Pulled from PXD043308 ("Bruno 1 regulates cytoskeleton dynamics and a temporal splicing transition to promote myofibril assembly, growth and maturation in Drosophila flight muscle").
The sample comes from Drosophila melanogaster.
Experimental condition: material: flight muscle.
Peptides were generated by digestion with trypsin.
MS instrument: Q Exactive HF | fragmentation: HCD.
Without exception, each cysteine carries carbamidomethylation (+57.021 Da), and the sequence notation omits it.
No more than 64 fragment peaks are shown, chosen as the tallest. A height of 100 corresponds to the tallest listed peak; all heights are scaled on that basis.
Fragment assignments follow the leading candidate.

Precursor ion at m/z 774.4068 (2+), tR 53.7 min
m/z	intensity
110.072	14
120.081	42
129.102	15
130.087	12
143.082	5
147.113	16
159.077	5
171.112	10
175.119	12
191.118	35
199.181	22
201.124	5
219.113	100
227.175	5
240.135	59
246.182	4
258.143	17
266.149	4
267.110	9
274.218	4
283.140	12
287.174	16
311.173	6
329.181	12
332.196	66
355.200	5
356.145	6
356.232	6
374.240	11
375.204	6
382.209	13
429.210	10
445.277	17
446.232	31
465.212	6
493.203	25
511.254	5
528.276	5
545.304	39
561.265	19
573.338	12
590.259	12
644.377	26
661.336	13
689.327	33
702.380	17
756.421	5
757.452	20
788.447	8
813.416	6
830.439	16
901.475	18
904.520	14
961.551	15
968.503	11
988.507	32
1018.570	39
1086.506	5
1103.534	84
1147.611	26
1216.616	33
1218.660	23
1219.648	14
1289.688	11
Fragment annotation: 147.113 = y1, 246.182 = y2, 374.240 = y3, 573.338 = y5, 702.380 = y6, 830.439 = y7, 901.475 = y8, 988.507 = y9, 1216.616 = y11, 219.113 = b2, 332.196 = b3, 445.277 = b4, 1103.534 = b10, 129.102 = y1-H2O, 130.087 = y1-NH3, 356.232 = y3-H2O, 813.416 = y7-NH3, 1086.506 = b10-NH3, 191.118 = a2, 199.181 = int. LI-CO, 227.175 = int. LI, 120.081 = imm F
Proposed sequence: FALIDSAQEQAQVK
Match confidence: confident
Lower-ranked matches: none found
PTMs: none
Error: -0.0 ppm
Share of listed intensity explained: 48%
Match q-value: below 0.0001
Measured neutral mass: 1546.799 Da
Order not shown by the fragments: F1-A2
Likely co-fragmented peptide: GTVAAEGGFLVVNGQK/2 at m/z 773.92, with 159.077 = b2, 258.143 = b3, 329.181 = b4, 545.304 = y5, 644.377 = y6, 757.452 = y7, 904.520 = y8, 961.551 = y9, 1018.570 = y10, 1147.611 = y11, 1289.688 = y13